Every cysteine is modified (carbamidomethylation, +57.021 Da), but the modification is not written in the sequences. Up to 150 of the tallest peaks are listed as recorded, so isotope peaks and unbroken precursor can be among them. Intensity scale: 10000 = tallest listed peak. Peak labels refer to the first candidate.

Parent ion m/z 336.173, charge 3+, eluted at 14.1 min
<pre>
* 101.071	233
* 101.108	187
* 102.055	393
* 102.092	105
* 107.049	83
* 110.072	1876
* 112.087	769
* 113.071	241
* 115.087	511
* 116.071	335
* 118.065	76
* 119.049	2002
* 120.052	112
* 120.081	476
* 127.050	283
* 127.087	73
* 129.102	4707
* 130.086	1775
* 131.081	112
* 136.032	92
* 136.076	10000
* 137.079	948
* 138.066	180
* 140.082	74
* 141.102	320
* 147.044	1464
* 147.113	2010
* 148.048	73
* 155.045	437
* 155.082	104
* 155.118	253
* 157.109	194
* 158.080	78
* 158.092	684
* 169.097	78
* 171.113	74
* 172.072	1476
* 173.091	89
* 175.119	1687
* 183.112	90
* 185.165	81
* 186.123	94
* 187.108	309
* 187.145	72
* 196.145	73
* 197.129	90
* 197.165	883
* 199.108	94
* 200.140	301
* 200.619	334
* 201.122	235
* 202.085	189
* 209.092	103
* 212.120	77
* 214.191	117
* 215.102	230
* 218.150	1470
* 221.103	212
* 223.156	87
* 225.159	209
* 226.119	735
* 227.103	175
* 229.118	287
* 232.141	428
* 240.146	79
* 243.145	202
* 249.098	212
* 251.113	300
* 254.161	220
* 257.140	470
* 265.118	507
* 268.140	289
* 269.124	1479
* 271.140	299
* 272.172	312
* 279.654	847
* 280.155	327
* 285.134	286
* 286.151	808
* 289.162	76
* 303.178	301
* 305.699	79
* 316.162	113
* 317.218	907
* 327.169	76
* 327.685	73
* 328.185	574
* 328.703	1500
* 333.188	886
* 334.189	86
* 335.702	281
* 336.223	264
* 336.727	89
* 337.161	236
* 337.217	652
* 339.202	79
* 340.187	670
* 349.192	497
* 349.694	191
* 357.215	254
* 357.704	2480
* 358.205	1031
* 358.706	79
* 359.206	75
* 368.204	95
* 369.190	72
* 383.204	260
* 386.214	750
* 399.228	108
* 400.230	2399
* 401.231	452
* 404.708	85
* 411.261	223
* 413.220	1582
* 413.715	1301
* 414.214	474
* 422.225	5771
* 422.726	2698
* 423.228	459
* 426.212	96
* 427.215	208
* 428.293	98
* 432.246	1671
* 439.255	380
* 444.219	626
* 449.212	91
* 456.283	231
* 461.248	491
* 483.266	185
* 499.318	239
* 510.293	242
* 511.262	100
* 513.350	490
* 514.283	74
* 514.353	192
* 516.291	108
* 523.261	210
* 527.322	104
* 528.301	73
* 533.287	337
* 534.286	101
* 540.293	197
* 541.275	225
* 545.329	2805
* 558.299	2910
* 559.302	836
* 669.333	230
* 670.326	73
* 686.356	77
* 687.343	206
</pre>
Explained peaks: 136.076 (imm(Y)), 422.225 (y7^2), 558.299 (y5), 422.726 (y7^2 isotope), 357.704 (y6^2), 175.119 (y1), 413.220 (y7-H2O^2), 413.715 (y7-NH3^2), 358.205 (y6^2 isotope), 137.079 (imm(Y) isotope), 333.188 (y3), 279.654 (y5^2), 559.302 (y5 isotope), 286.151 (internal ER), 112.087 (imm(R-NH3)), 226.119 (internal PQ), 158.092 (y1-NH3), 444.219 (y4-NH3), 265.118 (a2), 349.192 (y6-NH3^2), 461.248 (y4), 414.214 (y7-NH3^2 isotope), 423.228 (y7^2 2nd isotope), 232.141 (y2), 102.055 (imm(E)), 280.155 (y5^2 isotope), 271.140 (y5-NH3^2), 268.140 (internal ER-H2O), 383.204 (internal ERP), 101.071 (imm(Q)), 541.275 (y5-NH3), 254.161 (internal RP), 540.293 (y5-H2O), 157.109 (y1-H2O), 349.694 (y6-NH3^2 isotope), 483.266 (internal RPQT), 316.162 (y3-NH3), 511.262 (internal ERPQ), 449.212 (b3), 334.189 (y3 isotope), 358.706 (y6^2 2nd isotope), 327.169 (internal PQT)
Putative peptide: YERPQTGR
P(correct): 99%
Bonds covered: 7 of 7
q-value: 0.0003
Source protein: Histidine--tRNA ligase (hisS, A0AAP7TAG9)
Order not fixed by the main ion series: none

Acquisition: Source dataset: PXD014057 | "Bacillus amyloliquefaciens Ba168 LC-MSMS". Sampled organism(s): Bacillus amyloliquefaciens. Shotgun proteomic profiling of the secreted proteins of the biocontrol strain Bacillus amyloliquefaciens Ba168 to identify antimicrobial proteins active against apple blue mold (Penicillium expansum). A single culture supernatant protein sample was analysed; no comparative groups. Experimental condition: strain: Ba168 (CGMCC 6462); material: culture supernatant proteins; medium: inorganic nitrogen medium (glucose, ammonium sulfate); time: 72 h; extract: ammonium sulfate precipitate, tryptic digest. The protease used was trypsin. Spectra were acquired on Q Exactive.